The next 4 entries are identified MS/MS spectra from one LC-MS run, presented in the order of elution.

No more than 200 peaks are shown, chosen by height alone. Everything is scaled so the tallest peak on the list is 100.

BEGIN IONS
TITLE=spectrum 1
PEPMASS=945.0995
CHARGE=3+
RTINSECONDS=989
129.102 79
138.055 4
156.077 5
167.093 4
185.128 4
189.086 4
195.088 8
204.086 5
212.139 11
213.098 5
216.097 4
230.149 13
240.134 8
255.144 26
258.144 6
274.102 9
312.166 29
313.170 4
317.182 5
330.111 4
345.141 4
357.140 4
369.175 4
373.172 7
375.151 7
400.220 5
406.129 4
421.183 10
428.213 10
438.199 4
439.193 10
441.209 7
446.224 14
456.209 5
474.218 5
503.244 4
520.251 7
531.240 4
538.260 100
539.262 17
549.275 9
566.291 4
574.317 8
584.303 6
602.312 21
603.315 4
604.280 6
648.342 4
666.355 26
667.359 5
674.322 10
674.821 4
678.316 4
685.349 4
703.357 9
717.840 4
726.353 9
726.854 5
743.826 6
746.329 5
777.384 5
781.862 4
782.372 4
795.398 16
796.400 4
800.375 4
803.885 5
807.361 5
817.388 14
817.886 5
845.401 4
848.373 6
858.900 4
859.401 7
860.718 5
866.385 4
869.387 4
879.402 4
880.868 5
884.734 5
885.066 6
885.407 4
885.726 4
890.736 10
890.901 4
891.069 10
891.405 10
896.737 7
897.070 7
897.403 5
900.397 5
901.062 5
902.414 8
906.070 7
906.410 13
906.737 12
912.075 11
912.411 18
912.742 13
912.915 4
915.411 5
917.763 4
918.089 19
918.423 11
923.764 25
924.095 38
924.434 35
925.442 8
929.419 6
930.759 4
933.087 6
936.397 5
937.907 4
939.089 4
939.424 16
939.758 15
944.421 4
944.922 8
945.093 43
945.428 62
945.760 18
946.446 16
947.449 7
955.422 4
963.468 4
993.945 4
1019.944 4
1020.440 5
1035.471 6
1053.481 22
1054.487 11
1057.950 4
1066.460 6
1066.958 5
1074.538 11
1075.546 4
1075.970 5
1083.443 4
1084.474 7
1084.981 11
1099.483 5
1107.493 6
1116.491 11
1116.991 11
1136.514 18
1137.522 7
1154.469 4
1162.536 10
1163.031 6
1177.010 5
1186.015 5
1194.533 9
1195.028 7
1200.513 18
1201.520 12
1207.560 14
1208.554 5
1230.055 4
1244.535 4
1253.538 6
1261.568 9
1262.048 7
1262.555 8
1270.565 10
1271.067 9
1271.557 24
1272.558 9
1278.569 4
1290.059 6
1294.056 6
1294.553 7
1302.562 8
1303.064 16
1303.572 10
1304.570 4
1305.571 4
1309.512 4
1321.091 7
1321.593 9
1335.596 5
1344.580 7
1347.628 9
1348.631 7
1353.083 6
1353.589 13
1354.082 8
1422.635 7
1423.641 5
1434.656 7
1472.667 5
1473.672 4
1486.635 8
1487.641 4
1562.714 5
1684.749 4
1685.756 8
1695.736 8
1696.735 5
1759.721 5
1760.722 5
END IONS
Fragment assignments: 255.144 is y2 +HV; 312.166 is y3 +G; 441.209 is y4 +E; 538.260 is y5 +P; 666.355 is y6 +K; 795.398 is y7 +E; 1053.481 is y9 +EE; 1200.513 is y10 +M[Oxidation]; 1271.557 is y11 +A; 1486.635 is y13 +SQ; 743.826 is y13++; 1759.721 is y16 +GTD; 1116.491 is y20++; 1194.533 is y22++ +GV; 1302.562 is y24++ +SE; 1353.083 is y25++ +T; 230.149 is b2 +KT; 317.182 is b3 +S; 446.224 is b4 +E; 503.244 is b5 +G; 602.312 is b6 +V; 703.357 is b7 +T; 1074.538 is b10 +NEK; 566.291 is b11++ +G; 1347.628 is b13 +TD; 674.322 is b13++; 1434.656 is b14 +S; 717.840 is b14++; 1562.714 is b15 +Q; 781.862 is b15++; 817.388 is b16++ +A; 890.901 is b17++ +M[Oxidation]; 955.422 is b18++ +E; 1019.944 is b19++ +E; 1084.474 is b20++ +E; 1261.568 is b23++ +KPE; 1290.059 is b24++ +G; 520.251 is y5-H2O; 648.342 is y6-H2O; 777.384 is y7-H2O; 1035.471 is y9-H2O; 1136.514 is y10-CH4SO; 1207.560 is y11-CH4SO; 1253.538 is y11-H2O; 1695.736 is y16-CH4SO; 1107.493 is y20-H2O++; 1162.536 is y22-CH4SO++; 1186.015 is y22-NH3++; 1270.565 is y24-CH4SO++; 1294.056 is y24-NH3++; 1321.091 is y25-CH4SO++; 1344.580 is y25-NH3++; 212.139 is b2-H2O; 428.213 is b4-H2O; 584.303 is b6-H2O; 685.349 is b7-H2O; 800.375 is b8-NH3; 929.419 is b9-NH3; 574.317 is a6; 923.764 is prec-CH4SO+++; 939.089 is prec-H2O+++; 939.424 is prec-NH3+++; 945.093 is prec+++; 167.093 is internal GH-CO; 189.086 is internal TS; 195.088 is internal GH; 216.097 is internal TN; 240.134 is internal EK-H2O; 258.144 is internal EK; 274.102 is internal SEG; 345.141 is internal TNE; 373.172 is internal SEGV; 375.151 is internal TSEG; 406.129 is internal M[Oxidation]EE; 421.183 is internal PEGH; 313.170 is y3 iso1; 539.262 is y5 iso1; 603.315 is b6 iso1; 667.359 is y6 iso1; 674.821 is b13++ iso1; 796.400 is y7 iso1; 817.886 is b16++ iso1; 924.095 is prec-CH4SO+++ iso1; 924.434 is prec-CH4SO+++ iso2; 939.758 is prec-NH3+++ iso1; 945.428 is prec+++ iso1; 945.760 is prec+++ iso2; 1020.440 is b19++ iso1; 1054.487 is y9 iso1; 1075.546 is b10 iso1; 1084.981 is b20++ iso1; 1116.991 is y20++ iso1; 1137.522 is y10-CH4SO iso1; 1163.031 is y22-CH4SO++ iso1; 1195.028 is y22++ iso1; 1201.520 is y10 iso1; 1208.554 is y11-CH4SO iso1; 1271.067 is y24-CH4SO++ iso1; 1272.558 is y11 iso1; 1294.553 is y24-NH3++ iso1; 1303.064 is y24++ iso1; 1303.572 is y24++ iso2; 1321.593 is y25-CH4SO++ iso1; 1348.631 is b13 iso1; 1353.589 is y25++ iso1; 1354.082 is y25++ iso2; 1487.641 is y13 iso1; 1696.735 is y16-CH4SO iso1; 1760.722 is y16 iso1
Top candidate: KTSEGVTNEKGTDSQAM[Oxidation]EEEKPEGHV
How sure: 0.99
Share of listed intensity explained: 66%

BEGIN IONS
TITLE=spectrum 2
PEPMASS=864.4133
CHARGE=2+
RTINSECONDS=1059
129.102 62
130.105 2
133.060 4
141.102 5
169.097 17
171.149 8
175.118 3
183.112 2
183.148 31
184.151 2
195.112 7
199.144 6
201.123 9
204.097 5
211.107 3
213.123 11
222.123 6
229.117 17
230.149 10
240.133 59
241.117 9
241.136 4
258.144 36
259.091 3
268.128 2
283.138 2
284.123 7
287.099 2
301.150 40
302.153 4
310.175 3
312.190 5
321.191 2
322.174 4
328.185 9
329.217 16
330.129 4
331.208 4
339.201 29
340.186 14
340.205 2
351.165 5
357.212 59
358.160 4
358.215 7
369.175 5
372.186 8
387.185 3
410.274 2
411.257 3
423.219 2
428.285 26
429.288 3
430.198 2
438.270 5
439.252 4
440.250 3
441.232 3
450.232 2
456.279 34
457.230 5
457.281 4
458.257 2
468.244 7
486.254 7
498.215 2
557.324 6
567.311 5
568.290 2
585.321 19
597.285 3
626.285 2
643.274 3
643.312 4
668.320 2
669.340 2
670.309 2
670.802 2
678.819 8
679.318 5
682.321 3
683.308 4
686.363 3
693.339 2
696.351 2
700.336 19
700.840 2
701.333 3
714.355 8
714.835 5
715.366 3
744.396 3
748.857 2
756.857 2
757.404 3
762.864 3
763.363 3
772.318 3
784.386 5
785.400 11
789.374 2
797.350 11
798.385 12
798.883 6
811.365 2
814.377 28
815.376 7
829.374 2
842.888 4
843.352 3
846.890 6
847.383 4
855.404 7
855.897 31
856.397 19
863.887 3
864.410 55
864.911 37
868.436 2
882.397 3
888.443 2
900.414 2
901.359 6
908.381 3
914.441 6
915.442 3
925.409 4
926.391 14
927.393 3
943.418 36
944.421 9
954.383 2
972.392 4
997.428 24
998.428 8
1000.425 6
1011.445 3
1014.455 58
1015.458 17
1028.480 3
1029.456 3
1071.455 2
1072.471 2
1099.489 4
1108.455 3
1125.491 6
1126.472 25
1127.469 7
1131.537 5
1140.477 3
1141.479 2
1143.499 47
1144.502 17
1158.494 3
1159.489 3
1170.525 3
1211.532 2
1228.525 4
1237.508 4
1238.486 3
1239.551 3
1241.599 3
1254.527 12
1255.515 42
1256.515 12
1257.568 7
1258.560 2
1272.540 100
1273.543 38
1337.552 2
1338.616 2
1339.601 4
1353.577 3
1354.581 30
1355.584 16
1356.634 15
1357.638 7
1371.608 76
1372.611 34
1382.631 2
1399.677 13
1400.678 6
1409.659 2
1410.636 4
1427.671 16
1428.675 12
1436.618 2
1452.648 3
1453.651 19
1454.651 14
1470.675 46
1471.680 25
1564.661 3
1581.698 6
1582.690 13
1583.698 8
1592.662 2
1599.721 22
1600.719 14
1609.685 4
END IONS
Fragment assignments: 133.060 is y1 +N; 204.097 is y2 +A; 301.150 is y3 +P; 372.186 is y4 +A; 643.312 is y6 +RD; 700.336 is y7 +G; 814.377 is y8 +N; 943.418 is y9 +E; 1014.455 is y10 +A; 1143.499 is y11 +E; 1272.540 is y12 +E; 1371.608 is y13 +V; 1470.675 is y14 +V; 1599.721 is y15 +E; 258.144 is b2 +KE; 357.212 is b3 +V; 456.279 is b4 +V; 585.321 is b5 +E; 785.400 is b7 +EA; 914.441 is b8 +E; 1028.480 is b9 +N; 1241.599 is b11 +GR; 1356.634 is b12 +D; 678.819 is b12++; 1427.671 is b13 +A; 762.864 is b14++ +P; 798.385 is b15++ +A; 283.138 is y3-H2O; 284.123 is y3-NH3; 626.285 is y6-NH3; 682.321 is y7-H2O; 683.308 is y7-NH3; 797.350 is y8-NH3; 925.409 is y9-H2O; 926.391 is y9-NH3; 997.428 is y10-NH3; 1125.491 is y11-H2O; 1126.472 is y11-NH3; 1254.527 is y12-H2O; 1255.515 is y12-NH3; 1354.581 is y13-NH3; 1453.651 is y14-NH3; 1581.698 is y15-H2O; 1582.690 is y15-NH3; 240.133 is b2-H2O; 241.117 is b2-NH3; 339.201 is b3-H2O; 340.186 is b3-NH3; 438.270 is b4-H2O; 439.252 is b4-NH3; 567.311 is b5-H2O; 568.290 is b5-NH3; 696.351 is b6-H2O; 1338.616 is b12-H2O; 1339.601 is b12-NH3; 670.309 is b12-NH3++; 1409.659 is b13-H2O; 1410.636 is b13-NH3; 789.374 is b15-H2O++; 230.149 is a2; 329.217 is a3; 428.285 is a4; 557.324 is a5; 757.404 is a7; 1399.677 is a13; 855.404 is prec-H2O++; 855.897 is prec-NH3++; 864.410 is prec++; 141.102 is internal AP-CO; 169.097 is internal AP; 171.149 is internal VV-CO; 199.144 is internal VV; 201.123 is internal EV-CO; 211.107 is internal EV-H2O; 229.117 is internal EV; 259.091 is internal EE; 310.175 is internal EVV-H2O; 328.185 is internal EVV; 330.129 is internal EEA; 358.160 is internal VEE; 457.230 is internal EVVE; 241.136 is b2-H2O iso1; 302.153 is y3 iso1; 340.205 is b3-H2O iso1; 358.215 is b3 iso1; 429.288 is a4 iso1; 457.281 is b4 iso1; 679.318 is b12++ iso1; 701.333 is y7 iso1; 763.363 is b14++ iso1; 798.883 is b15++ iso1; 815.376 is y8 iso1; 856.397 is prec-NH3++ iso1; 864.911 is prec++ iso1; 915.442 is b8 iso1; 927.393 is y9-NH3 iso1; 944.421 is y9 iso1; 998.428 is y10-NH3 iso1; 1015.458 is y10 iso1; 1127.469 is y11-NH3 iso1; 1144.502 is y11 iso1; 1256.515 is y12-NH3 iso1; 1273.543 is y12 iso1; 1355.584 is y13-NH3 iso1; 1357.638 is b12 iso1; 1372.611 is y13 iso1; 1400.678 is a13 iso1; 1428.675 is b13 iso1; 1454.651 is y14-NH3 iso1; 1471.680 is y14 iso1; 1583.698 is y15-NH3 iso1; 1600.719 is y15 iso1
Top candidate: KEVVEEAENGRDAPAN
How sure: 0.99
Share of listed intensity explained: 82%

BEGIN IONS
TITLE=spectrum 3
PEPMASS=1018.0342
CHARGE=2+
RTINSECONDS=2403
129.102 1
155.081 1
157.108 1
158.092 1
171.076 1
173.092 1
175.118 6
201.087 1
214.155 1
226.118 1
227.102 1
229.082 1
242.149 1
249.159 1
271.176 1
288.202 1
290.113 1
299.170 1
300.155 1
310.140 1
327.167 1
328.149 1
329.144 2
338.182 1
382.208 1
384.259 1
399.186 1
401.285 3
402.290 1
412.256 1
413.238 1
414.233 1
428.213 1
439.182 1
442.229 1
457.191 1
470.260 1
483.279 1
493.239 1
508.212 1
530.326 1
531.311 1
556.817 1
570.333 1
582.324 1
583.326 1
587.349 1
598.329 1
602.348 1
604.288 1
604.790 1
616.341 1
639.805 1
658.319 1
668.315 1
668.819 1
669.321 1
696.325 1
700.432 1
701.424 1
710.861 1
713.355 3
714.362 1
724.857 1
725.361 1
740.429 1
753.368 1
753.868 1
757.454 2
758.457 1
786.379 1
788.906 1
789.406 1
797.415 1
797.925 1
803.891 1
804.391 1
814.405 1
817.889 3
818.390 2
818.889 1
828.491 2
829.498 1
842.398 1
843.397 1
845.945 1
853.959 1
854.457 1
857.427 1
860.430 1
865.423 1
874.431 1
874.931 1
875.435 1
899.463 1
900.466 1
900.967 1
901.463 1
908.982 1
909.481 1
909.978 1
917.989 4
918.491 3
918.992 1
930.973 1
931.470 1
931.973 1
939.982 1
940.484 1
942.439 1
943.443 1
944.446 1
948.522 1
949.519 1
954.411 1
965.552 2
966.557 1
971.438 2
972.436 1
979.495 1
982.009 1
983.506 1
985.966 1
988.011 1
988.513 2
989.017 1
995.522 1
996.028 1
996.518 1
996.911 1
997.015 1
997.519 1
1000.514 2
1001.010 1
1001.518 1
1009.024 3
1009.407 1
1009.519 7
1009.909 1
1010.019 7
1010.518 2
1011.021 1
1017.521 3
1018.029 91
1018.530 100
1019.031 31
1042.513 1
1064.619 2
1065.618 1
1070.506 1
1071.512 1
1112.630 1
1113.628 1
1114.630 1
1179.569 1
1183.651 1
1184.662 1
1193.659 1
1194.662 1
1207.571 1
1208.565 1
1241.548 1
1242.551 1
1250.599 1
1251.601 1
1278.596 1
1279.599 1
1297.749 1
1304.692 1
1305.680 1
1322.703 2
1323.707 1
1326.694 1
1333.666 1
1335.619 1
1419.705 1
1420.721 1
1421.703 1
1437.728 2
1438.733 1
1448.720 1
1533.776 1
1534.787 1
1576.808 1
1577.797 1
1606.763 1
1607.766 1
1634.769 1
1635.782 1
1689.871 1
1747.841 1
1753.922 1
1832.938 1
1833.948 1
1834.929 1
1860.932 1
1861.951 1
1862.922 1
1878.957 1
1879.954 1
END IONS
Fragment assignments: 175.118 is y1 +R; 288.202 is y2 +L; 401.285 is y3 +L; 530.326 is y4 +E; 587.349 is y5 +G; 700.432 is y6 +L; 757.454 is y7 +G; 828.491 is y8 +A; 965.552 is y9 +H; 483.279 is y9++; 1064.619 is y10 +V; 1193.659 is y11 +E; 1322.703 is y12 +E; 1437.728 is y13 +D; 797.415 is y14++ +R; 853.959 is y15++ +L; 917.989 is y16++ +Q; 201.087 is b2 +AE; 329.144 is b3 +Q; 442.229 is b4 +L; 598.329 is b5 +R; 713.355 is b6 +D; 842.398 is b7 +E; 971.438 is b8 +E; 1070.506 is b9 +V; 1207.571 is b10 +H; 604.288 is b10++; 1278.596 is b11 +A; 639.805 is b11++; 1335.619 is b12 +G; 668.315 is b12++; 1448.720 is b13 +L; 724.857 is b13++; 753.368 is b14++ +G; 1634.769 is b15 +E; 817.889 is b15++; 1747.841 is b16 +L; 874.431 is b16++; 1860.932 is b17 +L; 930.973 is b17++; 157.108 is y1-H2O; 158.092 is y1-NH3; 271.176 is y2-NH3; 384.259 is y3-NH3; 740.429 is y7-NH3; 948.522 is y9-NH3; 1304.692 is y12-H2O; 1305.680 is y12-NH3; 1419.705 is y13-H2O; 710.861 is y13-NH3++; 1576.808 is y14-NH3; 788.906 is y14-NH3++; 1689.871 is y15-NH3; 908.982 is y16-H2O++; 909.481 is y16-NH3++; 696.325 is b6-NH3; 954.411 is b8-NH3; 865.423 is b16-H2O++; 173.092 is a2; 414.233 is a4; 570.333 is a5; 814.405 is a7; 943.443 is a8; 1042.513 is a9; 1179.569 is a10; 1420.721 is a13; 1832.938 is a17; 1009.024 is prec-H2O++; 1009.519 is prec-NH3++; 1018.029 is prec++; 214.155 is internal QL-CO; 242.149 is internal QL; 299.170 is internal AGLG; 300.155 is internal LGE; 413.238 is internal LGEL; 402.290 is y3 iso1; 604.790 is b10++ iso1; 668.819 is b12++ iso1; 669.321 is b12++ iso2; 714.362 is b6 iso1; 725.361 is b13++ iso1; 753.868 is b14++ iso1; 758.457 is y7 iso1; 789.406 is y14-NH3++ iso1; 818.390 is b15++ iso1; 818.889 is b15++ iso2; 829.498 is y8 iso1; 843.397 is b7 iso1; 854.457 is y15++ iso1; 874.931 is b16++ iso1; 875.435 is b16++ iso2; 909.978 is y16-NH3++ iso1; 918.491 is y16++ iso1; 918.992 is y16++ iso2; 931.470 is b17++ iso1; 931.973 is b17++ iso2; 944.446 is a8 iso1; 949.519 is y9-NH3 iso1; 966.557 is y9 iso1; 972.436 is b8 iso1; 1010.019 is prec-NH3++ iso1; 1010.518 is prec-NH3++ iso2; 1011.021 is prec-NH3++ iso3; 1018.530 is prec++ iso1; 1019.031 is prec++ iso2; 1065.618 is y10 iso1; 1071.512 is b9 iso1; 1194.662 is y11 iso1; 1208.565 is b10 iso1; 1279.599 is b11 iso1; 1323.707 is y12 iso1; 1438.733 is y13 iso1; 1635.782 is b15 iso1; 1833.948 is a17 iso1; 1861.951 is b17 iso1
Top candidate: AEQLRDEEVHAGLGELLR
How sure: 0.99
Share of listed intensity explained: 89%

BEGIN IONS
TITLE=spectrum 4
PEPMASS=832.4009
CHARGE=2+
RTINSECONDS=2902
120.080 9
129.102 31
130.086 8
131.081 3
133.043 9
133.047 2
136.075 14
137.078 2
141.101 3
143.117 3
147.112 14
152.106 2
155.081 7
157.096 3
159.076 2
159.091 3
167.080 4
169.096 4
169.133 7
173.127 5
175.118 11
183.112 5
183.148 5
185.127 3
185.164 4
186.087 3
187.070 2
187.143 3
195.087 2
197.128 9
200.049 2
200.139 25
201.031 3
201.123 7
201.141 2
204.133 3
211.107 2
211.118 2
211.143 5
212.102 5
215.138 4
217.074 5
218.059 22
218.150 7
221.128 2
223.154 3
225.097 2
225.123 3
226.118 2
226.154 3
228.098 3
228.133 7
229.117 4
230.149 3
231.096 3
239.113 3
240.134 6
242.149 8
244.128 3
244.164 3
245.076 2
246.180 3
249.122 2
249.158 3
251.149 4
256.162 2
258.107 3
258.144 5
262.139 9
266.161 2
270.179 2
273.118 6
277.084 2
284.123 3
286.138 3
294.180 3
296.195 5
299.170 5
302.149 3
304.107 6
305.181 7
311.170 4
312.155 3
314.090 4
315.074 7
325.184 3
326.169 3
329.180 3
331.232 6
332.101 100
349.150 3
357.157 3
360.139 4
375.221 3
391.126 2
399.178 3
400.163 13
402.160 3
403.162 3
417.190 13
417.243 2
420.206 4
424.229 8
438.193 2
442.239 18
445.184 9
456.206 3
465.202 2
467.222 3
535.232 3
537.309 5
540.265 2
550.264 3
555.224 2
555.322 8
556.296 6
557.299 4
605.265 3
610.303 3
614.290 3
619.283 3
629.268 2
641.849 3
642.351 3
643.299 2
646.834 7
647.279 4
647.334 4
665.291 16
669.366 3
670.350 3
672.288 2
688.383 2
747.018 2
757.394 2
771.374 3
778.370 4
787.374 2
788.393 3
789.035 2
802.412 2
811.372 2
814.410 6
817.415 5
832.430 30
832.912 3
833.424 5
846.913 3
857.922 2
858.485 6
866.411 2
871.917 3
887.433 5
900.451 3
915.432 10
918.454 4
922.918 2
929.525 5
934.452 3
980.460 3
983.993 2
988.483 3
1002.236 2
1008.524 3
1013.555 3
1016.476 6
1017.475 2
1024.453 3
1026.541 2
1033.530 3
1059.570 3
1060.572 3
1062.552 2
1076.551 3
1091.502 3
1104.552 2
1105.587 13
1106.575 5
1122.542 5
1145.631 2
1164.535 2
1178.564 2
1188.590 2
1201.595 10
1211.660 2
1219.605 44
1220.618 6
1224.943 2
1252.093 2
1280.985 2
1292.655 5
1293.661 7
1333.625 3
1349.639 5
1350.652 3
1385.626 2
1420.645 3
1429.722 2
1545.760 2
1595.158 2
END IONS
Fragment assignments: 147.112 is y1 +K; 204.133 is y2 +G; 305.181 is y3 +T; 442.239 is y4 +H; 555.322 is y5 +I; 670.350 is y6 +D; 817.415 is y7 +F; 1219.605 is y11; 610.303 is y11++; 218.059 is b2 +C[Carbamidomethyl]G; 332.101 is b3 +N; 445.184 is b4 +I; 129.102 is y1-H2O; 130.086 is y1-NH3; 424.229 is y4-H2O; 537.309 is y5-H2O; 900.451 is y8-H2O; 1104.552 is y10-H2O; 1201.595 is y11-H2O; 200.049 is b2-H2O; 314.090 is b3-H2O; 315.074 is b3-NH3; 133.043 is a1; 304.107 is a3; 417.190 is a4; 131.081 is internal TG-CO; 155.081 is internal PG; 159.076 is internal TG; 183.148 is internal IP-CO; 200.139 is internal NI-CO; 201.123 is internal DI-CO; 211.118 is internal HT-CO; 211.143 is internal IP; 221.128 is internal FT-CO; 223.154 is internal IH-CO; 228.133 is internal NI; 229.117 is internal DI; 239.113 is internal HT; 249.122 is internal FT; 251.149 is internal IH; 302.149 is internal PGF; 325.184 is internal NIP; 467.222 is internal DIHT; 550.264 is internal PGFTF; 665.291 is internal PGFTFD; 120.080 is imm. F; 201.141 is internal NI-CO iso1; 1220.618 is y11 iso1
Top candidate: C[Carbamidomethyl]GNIPGFTFDIHTGK
How sure: 0.99
Share of listed intensity explained: 45%

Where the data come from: Sample species: Homo sapiens. Sample details: clinical group: histologically normal; time: fetal; material: testis; extract: basic reversed-phase peptide fractionation; method: basic reversed-phase fractionation, LTQ Orbitrap Elite; fraction: 14. Precursors were fragmented using HCD.